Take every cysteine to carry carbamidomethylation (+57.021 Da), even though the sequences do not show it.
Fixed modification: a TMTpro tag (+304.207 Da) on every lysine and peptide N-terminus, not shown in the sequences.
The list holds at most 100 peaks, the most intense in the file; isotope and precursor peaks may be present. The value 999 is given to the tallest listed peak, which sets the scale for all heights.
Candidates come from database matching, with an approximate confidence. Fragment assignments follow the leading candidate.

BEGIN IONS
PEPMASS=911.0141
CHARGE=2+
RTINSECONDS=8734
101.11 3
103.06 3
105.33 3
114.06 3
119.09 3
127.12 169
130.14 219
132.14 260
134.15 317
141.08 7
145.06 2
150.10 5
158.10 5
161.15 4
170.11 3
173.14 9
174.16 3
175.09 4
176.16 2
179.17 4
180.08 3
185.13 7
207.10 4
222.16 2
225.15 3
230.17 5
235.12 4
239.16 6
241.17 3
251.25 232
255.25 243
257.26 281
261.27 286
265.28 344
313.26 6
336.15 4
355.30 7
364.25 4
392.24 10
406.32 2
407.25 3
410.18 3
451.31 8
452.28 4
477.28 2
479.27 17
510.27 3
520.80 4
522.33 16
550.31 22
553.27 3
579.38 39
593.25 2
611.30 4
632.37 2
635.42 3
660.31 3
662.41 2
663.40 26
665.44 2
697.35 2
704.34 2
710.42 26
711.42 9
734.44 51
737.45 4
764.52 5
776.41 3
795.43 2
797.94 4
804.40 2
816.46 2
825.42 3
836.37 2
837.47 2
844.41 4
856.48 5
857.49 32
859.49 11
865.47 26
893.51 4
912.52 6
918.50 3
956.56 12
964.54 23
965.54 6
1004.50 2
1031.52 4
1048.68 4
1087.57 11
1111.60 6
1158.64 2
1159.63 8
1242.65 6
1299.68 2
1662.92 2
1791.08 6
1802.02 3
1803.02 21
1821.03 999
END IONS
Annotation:
| m/z | ion |
|---|---|
| 1821.03 | parent+ |
| 134.15 | tag reporter |
| 132.14 | tag reporter |
| 130.14 | tag reporter |
| 127.12 | tag reporter |
| 734.44 | b5+ |
| 579.38 | y3+ |
| 857.49 | y5+ |
| 865.47 | b6+ |
| 663.40 | b4+ |
| 710.42 | y4+ |
| 964.54 | b7+ |
| 550.31 | b3+ |
| 956.56 | y6+ |
| 1087.57 | y7+ |
| 392.24 | b1+ |
| 711.42 | y4+ M+1 |
| 451.31 | y1+ |
| 1111.60 | b8+ |
| 1242.65 | b9+ |
| 965.54 | b7+ M+1 |
| 364.25 | a1+ |
| 837.47 | a6+ |
| 1158.64 | y8+ |
| 1299.68 | b10+ |
Match: SSALAMVFMGAK
Confidence: high
Alternatives: none close
Calculated mass: 1820.0185 Da
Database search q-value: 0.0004
Termini: one end was not made by the enzyme

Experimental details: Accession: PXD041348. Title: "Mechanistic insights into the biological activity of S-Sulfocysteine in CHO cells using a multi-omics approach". Source species: Cricetulus griseus. The sample: run type: fraction series; strain: CHO-K1 GS; material: cells; extract: tryptic peptides, high pH reversed-phase fraction; fraction: fraction 4. Protein cleavage by trypsin. Spectra were acquired on timsTOF Pro.